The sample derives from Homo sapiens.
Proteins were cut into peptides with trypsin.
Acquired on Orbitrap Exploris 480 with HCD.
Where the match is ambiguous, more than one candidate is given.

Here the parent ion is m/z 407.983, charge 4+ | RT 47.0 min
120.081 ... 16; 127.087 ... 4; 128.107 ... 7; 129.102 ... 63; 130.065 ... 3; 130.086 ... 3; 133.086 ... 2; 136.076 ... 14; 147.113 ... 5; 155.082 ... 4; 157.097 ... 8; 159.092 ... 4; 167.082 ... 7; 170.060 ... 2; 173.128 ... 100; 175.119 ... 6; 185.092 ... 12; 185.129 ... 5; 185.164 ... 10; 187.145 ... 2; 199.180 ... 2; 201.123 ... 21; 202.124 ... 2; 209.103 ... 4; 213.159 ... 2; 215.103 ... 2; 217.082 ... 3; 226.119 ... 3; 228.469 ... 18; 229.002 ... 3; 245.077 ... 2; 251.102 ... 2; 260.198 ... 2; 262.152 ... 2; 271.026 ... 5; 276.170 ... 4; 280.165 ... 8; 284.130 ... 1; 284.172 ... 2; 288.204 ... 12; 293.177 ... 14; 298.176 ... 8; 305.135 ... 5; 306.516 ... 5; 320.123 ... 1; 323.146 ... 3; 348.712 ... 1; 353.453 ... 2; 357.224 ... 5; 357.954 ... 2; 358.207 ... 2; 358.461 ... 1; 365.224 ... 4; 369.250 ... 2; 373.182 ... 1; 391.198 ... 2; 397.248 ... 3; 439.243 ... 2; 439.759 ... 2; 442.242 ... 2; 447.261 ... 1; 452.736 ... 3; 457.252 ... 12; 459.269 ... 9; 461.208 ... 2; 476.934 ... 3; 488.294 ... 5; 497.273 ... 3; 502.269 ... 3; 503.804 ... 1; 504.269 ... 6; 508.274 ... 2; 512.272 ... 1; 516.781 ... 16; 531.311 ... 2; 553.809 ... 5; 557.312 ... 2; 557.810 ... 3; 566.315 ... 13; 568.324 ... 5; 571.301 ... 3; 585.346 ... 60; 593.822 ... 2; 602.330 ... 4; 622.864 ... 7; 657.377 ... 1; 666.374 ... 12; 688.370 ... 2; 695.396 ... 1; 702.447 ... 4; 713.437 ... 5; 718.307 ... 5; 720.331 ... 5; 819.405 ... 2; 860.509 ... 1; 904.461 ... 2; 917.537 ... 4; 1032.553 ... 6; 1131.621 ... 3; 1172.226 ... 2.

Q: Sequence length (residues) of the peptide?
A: It has 15 residues.

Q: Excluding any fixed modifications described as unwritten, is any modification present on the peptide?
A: No modifications to list.

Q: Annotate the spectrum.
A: y1 +K 147.113, y4 +GQR 488.294, y5 +P 585.346, y5(2+) 293.177, y6 +K 713.437, y6(2+) 357.224, y7 +F 860.509, y8 +G 917.537, y8(2+) 459.269, y8(3+) 306.516, y9 +D 1032.553, y9(2+) 516.781, y10 +V 1131.621, y10(2+) 566.315, y11(2+) +L 622.864, y12(2+) +S 666.374, y13(3+) +P 476.934, y13(4+) 357.954, b2 +SI 201.123, b3 +P 298.176, y1-18 129.102, y1-17 130.086, y5-17 568.324, y6-17(2+) 348.712, y9-17(2+) 508.274, y10-18(2+) 557.312, y10-17(2+) 557.810, y12-18(2+) 657.377, b3-18 280.165, a2 173.128, internal PG-28 127.087, internal PG 155.082, internal PS-28 157.097, internal PS-18 167.082, internal PS 185.092, internal LV-28 185.164, internal LV 213.159, internal VD 215.103, internal FK 276.170, internal DGF 320.123, internal PGQR 439.243, internal PSLVD 512.272, immonium F 120.081, b2 13C 202.124, y13(4+) 13C 358.207, y13(4+) 13C2 358.461

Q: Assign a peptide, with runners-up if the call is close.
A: {"SIPSLVDGFKPGQRK": "99%"}